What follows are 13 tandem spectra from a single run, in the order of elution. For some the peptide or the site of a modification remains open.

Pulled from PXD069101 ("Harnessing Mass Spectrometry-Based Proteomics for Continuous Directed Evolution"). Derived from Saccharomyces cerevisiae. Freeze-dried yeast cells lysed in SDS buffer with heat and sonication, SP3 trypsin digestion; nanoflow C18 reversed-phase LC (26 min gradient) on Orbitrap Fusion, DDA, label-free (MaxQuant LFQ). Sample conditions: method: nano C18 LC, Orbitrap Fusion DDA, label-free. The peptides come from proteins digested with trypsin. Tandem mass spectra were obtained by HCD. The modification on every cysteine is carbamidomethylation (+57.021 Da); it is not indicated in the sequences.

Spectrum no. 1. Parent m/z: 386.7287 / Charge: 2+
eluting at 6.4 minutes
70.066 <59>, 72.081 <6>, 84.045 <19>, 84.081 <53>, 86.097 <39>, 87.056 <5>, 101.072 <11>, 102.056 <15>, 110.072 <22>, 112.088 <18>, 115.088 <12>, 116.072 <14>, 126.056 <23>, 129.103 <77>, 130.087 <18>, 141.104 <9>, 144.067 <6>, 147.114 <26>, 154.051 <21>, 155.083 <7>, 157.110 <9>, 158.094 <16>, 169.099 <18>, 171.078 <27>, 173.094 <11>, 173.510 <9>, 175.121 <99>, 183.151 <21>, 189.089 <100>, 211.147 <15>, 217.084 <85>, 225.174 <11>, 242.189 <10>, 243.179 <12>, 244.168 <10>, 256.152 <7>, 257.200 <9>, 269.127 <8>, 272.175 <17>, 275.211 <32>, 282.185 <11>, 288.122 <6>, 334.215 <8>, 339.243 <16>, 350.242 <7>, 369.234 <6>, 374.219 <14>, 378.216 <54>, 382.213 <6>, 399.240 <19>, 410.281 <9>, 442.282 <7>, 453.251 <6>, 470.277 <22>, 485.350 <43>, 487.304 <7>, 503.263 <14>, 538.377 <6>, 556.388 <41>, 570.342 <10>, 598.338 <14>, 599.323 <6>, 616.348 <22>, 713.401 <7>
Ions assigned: no ion series assigned
Assignment: not identified
Measured neutral mass: 771.443 Da

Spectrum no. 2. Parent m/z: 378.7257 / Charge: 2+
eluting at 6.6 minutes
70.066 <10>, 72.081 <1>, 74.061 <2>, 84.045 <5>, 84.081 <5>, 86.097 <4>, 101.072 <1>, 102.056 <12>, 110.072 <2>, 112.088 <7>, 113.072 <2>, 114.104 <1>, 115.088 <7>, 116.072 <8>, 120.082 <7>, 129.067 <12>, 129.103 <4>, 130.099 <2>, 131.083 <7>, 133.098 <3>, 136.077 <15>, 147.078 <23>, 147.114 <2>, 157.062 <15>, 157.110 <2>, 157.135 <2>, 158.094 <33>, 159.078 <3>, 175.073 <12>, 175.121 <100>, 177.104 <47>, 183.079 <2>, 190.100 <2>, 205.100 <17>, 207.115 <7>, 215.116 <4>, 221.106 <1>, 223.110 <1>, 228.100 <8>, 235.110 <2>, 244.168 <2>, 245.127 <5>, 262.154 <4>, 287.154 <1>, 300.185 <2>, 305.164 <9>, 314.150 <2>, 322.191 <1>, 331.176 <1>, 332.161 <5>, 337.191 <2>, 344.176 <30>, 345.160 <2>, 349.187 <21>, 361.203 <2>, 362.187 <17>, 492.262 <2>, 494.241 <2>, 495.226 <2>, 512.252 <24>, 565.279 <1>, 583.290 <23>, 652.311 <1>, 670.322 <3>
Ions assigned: no ion series assigned
Assignment: unidentified
Measured neutral mass: 755.437 Da

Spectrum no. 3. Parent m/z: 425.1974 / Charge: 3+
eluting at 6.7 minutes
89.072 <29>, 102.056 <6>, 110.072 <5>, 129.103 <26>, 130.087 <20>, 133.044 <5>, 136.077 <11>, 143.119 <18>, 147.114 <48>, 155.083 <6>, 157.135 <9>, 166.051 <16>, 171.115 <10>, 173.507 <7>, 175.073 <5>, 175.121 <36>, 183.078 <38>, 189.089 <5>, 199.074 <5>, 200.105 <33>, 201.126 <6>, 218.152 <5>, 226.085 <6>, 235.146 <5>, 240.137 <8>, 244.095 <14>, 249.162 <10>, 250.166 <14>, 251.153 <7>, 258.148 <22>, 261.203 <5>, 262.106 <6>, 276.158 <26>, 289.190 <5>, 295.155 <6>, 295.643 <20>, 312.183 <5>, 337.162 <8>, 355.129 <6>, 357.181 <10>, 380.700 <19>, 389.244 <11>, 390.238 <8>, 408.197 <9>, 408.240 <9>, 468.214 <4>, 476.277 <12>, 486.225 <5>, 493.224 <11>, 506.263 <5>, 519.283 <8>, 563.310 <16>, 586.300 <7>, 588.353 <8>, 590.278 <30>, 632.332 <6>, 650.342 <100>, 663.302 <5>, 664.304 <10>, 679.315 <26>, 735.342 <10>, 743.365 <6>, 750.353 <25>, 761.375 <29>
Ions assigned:
147.114 y1
586.300 y6
129.103 y1-18
130.087 y1-17
201.126 a2
102.056 immonium E
110.072 immonium H
Assignment: LDSENESGTGHK, probability 60%
Measured neutral mass: 1272.570 Da

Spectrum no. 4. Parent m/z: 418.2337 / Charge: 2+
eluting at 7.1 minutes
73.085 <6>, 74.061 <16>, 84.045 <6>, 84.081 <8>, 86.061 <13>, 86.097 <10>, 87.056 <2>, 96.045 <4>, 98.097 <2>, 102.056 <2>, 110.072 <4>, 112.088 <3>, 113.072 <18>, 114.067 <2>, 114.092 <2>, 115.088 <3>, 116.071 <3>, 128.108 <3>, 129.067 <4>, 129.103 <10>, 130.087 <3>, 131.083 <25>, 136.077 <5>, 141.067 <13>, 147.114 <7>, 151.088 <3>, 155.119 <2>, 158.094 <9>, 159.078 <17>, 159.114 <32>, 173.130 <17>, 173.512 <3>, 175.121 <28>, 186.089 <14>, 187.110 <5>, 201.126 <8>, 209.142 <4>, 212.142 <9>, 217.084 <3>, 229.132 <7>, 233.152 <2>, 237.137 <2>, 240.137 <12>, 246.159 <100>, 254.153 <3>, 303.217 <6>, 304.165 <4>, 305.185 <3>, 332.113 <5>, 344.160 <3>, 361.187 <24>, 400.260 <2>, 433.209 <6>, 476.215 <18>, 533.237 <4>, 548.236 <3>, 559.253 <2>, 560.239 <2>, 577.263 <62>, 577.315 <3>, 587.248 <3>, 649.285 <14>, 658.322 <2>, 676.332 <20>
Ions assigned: no ion series assigned
Assignment: unknown
Measured neutral mass: 834.453 Da

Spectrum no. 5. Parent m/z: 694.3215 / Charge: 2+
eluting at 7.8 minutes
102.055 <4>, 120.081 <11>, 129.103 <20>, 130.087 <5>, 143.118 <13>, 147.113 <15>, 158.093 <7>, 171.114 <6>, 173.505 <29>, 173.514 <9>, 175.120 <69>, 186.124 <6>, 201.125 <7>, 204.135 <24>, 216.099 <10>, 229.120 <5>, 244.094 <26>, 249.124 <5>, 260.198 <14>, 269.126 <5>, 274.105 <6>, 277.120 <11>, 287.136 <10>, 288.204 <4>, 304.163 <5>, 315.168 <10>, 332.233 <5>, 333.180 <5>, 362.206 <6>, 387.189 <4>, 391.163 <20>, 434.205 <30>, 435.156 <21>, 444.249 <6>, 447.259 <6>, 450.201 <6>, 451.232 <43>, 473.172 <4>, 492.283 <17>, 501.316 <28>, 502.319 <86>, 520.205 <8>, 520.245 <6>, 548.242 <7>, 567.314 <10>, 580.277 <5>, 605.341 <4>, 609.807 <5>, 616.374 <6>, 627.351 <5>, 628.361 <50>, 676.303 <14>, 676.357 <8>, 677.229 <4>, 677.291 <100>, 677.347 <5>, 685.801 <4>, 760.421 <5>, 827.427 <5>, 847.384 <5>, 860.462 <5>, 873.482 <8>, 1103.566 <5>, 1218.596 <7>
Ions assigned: no ion series assigned
Assignment: unassigned
Measured neutral mass: 1386.628 Da

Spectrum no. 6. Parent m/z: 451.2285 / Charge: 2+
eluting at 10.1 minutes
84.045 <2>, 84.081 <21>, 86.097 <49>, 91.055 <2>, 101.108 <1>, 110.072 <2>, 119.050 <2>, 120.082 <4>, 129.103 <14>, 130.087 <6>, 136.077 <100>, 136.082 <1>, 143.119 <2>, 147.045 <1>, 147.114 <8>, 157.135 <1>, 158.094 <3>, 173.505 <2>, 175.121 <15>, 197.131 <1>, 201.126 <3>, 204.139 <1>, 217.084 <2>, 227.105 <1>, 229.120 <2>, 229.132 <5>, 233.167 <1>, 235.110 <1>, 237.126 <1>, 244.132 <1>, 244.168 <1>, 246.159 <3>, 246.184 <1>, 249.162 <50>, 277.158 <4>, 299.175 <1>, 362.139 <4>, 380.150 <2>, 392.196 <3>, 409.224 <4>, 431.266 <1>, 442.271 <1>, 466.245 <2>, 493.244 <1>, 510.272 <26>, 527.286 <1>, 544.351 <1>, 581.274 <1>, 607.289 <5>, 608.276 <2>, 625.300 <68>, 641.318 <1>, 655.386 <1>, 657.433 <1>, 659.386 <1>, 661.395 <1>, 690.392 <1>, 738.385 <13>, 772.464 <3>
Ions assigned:
175.121 y1
246.159 y2
409.224 y3
510.272 y4
625.300 y5
738.385 y6
277.158 b2
158.094 y1-17
229.132 y2-17
392.196 y3-17
493.244 y4-17
607.289 y5-18
608.276 y5-17
249.162 a2
201.126 internal-ID-28
217.084 internal-DT
229.120 internal-ID
235.110 internal-YA
362.139 internal-DTY-18
380.150 internal-DTY
86.097 immonium L/I
136.077 immonium Y
Assignment: YIDTYAR, probability 99%
Molecular formula: C41H60N10O13
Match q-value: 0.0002
From protein: Arginine--tRNA ligase, cytoplasmic (YDR341C, Q05506)
Organism: Saccharomyces cerevisiae
Measured neutral mass: 900.442 Da

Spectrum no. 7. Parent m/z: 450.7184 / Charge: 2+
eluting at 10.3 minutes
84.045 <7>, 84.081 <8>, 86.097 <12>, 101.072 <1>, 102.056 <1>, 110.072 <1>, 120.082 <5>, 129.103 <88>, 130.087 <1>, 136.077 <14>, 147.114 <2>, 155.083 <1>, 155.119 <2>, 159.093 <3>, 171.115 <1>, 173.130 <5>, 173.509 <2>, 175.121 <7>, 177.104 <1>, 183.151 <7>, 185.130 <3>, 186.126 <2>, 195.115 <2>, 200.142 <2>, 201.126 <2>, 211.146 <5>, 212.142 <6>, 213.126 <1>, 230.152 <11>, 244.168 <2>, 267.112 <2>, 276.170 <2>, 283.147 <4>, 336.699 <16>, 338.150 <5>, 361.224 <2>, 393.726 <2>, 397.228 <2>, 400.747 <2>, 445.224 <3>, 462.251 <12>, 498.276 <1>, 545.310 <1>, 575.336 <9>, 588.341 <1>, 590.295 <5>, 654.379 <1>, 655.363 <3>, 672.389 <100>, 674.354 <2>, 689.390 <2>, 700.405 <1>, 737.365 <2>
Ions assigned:
175.121 y1
361.224 y3
590.295 y5
737.365 y6
283.147 a2
120.082 immonium F
136.077 immonium Y
Assignment: YFNDVSR, probability 90%
Molecular formula: C40H57N11O13
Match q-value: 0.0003
Measured neutral mass: 899.422 Da

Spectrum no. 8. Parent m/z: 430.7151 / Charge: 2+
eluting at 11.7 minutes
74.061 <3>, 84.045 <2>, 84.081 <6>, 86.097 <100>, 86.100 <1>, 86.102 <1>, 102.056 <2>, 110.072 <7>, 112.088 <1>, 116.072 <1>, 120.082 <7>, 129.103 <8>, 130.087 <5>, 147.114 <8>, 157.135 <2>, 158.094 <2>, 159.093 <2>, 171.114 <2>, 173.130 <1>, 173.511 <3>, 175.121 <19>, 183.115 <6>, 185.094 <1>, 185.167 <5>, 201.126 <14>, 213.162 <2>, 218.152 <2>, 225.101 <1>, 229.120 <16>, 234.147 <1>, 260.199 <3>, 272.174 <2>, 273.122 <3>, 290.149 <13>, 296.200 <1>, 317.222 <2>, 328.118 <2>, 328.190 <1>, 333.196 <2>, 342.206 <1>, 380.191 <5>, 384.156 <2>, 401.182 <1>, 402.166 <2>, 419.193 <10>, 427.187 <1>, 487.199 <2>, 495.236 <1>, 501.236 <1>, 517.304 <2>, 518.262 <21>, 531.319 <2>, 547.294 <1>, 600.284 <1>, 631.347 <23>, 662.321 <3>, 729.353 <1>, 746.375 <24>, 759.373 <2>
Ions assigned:
147.114 y1
333.196 y2
547.294 y4
662.321 y5
759.373 y6
380.191 y6(2+)
129.103 y1-18
130.087 y1-17
74.061 a1
171.114 a2
84.081 immonium K-17
159.093 immonium W
Assignment: TPDDVWK, probability 90%
Molecular formula: C39H57N9O13
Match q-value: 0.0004
From protein: Zinc-regulated transporter 1 (ZRT1, P32804)
Organism: Saccharomyces cerevisiae
Measured neutral mass: 859.416 Da

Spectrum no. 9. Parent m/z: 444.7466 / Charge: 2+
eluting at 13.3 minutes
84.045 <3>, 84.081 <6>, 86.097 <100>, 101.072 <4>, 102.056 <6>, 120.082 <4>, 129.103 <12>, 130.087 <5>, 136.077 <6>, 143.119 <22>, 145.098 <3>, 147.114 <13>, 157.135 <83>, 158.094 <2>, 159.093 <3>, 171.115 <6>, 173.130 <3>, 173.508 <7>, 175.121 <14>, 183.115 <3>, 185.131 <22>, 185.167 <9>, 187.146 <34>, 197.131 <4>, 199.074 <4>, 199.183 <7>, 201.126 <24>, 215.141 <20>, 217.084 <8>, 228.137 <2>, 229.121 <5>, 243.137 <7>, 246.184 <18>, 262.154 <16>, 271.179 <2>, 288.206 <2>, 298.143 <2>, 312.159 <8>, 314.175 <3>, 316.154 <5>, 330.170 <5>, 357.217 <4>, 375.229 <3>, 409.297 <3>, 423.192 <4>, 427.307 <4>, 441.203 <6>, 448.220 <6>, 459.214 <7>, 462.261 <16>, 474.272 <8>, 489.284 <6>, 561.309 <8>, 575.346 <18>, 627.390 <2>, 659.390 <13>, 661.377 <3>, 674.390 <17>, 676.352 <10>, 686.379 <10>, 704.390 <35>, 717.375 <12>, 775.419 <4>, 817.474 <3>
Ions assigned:
147.114 y1
462.261 y4
575.346 y5
129.103 y1-18
130.087 y1-17
686.379 y6-17
158.094 a2
84.045 immonium Q-17
84.081 immonium K-17
86.097 immonium L/I
101.072 immonium Q
Assignment: GQQIDSLK, probability 50%
Measured neutral mass: 887.479 Da

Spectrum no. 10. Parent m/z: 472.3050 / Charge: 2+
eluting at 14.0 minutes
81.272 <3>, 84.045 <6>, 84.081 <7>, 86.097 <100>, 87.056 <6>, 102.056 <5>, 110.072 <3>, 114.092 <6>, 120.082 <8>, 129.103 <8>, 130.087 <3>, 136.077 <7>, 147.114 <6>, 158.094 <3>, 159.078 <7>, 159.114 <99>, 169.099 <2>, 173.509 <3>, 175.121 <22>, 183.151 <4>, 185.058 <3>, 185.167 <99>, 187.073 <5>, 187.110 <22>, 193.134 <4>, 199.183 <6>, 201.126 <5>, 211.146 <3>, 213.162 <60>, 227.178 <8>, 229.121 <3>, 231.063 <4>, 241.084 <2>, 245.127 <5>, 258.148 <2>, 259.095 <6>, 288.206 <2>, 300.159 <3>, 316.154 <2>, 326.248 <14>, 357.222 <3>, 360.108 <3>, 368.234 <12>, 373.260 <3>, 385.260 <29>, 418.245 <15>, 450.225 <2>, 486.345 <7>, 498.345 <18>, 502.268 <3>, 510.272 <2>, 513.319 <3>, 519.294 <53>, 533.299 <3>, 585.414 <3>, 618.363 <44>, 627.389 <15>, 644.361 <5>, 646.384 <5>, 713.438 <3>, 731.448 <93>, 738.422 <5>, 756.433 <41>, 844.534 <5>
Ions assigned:
175.121 y1
418.245 y4
519.294 y5
618.363 y6
731.448 y7
844.534 y8
213.162 b2
326.248 b3
158.094 y1-17
245.127 y2-17
502.268 y5-17
713.438 y7-18
357.222 y7-18(2+)
185.167 a2
159.078 internal-TG
159.114 internal-VS-28
169.099 internal-VS-18
187.110 internal-VS
199.183 internal-IL-28
201.126 internal-VT
227.178 internal-IL
258.148 internal-VTG
86.097 immonium L/I
Assignment: VILVTGVSR, probability 99%
Molecular formula: C42H78N12O12
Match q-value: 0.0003
From protein: Uncharacterized oxidoreductase YIR035C (YIR035C, P40579)
Organism: Saccharomyces cerevisiae
Measured neutral mass: 942.595 Da

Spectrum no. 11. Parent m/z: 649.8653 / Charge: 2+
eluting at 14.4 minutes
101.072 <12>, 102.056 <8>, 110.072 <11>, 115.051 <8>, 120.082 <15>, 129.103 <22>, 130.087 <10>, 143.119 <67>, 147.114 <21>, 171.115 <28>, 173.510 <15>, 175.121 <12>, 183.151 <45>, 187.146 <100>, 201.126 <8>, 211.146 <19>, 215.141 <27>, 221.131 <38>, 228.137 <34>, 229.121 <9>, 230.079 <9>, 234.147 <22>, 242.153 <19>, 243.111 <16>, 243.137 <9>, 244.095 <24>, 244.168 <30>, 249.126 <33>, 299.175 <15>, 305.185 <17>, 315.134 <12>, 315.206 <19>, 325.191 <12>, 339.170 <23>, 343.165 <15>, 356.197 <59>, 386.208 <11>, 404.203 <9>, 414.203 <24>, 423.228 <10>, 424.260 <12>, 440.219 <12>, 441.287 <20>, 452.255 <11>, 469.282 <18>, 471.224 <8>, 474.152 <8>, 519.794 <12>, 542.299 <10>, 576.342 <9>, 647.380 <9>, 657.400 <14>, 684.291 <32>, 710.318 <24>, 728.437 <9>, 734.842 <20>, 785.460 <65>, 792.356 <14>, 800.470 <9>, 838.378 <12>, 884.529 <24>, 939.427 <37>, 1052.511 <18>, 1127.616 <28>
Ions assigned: no ion series assigned
Assignment: unidentified
Measured neutral mass: 1297.716 Da

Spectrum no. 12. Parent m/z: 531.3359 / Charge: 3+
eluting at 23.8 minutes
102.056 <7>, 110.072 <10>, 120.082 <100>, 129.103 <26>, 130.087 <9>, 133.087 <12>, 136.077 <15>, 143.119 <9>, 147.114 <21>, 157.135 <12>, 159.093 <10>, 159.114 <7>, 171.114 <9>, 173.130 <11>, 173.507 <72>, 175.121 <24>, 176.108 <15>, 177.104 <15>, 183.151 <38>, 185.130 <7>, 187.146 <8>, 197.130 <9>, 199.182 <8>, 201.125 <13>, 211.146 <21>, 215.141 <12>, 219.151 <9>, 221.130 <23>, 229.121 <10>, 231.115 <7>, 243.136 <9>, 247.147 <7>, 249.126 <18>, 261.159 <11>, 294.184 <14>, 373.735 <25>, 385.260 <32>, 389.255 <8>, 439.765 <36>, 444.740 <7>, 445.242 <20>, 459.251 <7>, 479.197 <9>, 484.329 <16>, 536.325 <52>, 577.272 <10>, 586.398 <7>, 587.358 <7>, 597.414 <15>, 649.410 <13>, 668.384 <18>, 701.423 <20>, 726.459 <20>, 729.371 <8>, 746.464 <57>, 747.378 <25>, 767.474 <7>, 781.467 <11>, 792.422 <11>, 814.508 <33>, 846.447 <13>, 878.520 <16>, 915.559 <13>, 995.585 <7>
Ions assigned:
175.121 y1
385.260 y3
484.329 y4
597.414 y5
726.459 y6
767.474 b7
995.585 b9
199.182 a2
102.056 immonium E
Assignment: LLKPDLSVELVPLR, probability 90%
Molecular formula: C74H130N18O20
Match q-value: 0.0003
From protein: Phosphopantetheine adenylyltransferase (CAB4, P53332)
Organism: Saccharomyces cerevisiae
Measured neutral mass: 1590.986 Da

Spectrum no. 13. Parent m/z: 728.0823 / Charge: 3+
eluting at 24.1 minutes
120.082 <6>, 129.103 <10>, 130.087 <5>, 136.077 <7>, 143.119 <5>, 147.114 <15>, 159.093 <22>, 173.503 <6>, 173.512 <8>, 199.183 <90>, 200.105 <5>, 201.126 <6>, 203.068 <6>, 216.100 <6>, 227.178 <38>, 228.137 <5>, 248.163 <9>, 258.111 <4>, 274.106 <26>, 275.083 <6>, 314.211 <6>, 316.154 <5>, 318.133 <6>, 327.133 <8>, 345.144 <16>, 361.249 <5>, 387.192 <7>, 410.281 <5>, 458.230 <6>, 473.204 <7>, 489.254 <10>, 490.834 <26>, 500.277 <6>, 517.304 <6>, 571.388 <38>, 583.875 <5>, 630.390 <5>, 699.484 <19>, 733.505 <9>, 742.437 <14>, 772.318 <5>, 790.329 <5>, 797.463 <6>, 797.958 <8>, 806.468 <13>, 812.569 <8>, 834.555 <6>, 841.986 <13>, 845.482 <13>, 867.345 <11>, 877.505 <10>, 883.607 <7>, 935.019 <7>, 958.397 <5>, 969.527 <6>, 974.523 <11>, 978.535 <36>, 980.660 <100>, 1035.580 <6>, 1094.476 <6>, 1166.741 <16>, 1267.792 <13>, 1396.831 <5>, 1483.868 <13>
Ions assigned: no ion series assigned
Assignment: no reliable match
Measured neutral mass: 2181.225 Da